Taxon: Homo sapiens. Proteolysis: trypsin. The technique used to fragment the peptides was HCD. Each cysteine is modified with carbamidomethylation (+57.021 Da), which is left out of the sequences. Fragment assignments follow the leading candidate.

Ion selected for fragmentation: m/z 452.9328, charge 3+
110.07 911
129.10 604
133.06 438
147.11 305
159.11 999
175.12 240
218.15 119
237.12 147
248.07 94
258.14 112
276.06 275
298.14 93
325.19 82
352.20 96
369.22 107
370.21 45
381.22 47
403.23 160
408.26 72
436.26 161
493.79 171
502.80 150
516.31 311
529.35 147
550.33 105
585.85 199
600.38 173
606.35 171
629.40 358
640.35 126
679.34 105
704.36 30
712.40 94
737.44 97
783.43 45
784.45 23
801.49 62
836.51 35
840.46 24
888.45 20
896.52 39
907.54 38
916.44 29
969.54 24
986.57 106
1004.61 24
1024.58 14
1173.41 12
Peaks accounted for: 147.11 y1+, 801.49 y7+, 986.57 y9+, 493.79 y9++, 550.33 y10++, 585.85 y11++, 258.14 b3+, 969.54 b10+, 129.10 y1-H2O+, 784.45 y7-NH3+, 159.11 a2+, 370.21 int. ALGQ
Rank 1: SVALGQDKVALQK [very strong]
PTMs: none; Molecular formula: C59H105N17O19; Matched intensity: 35%; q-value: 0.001; From protein: Centrosomal protein of 97 kDa (CEP97, Q8IW35); Observed mass: 1355.777 Da; Residues the ladder does not order: S1-V2, G5-Q6, D7-A10, L11-Q12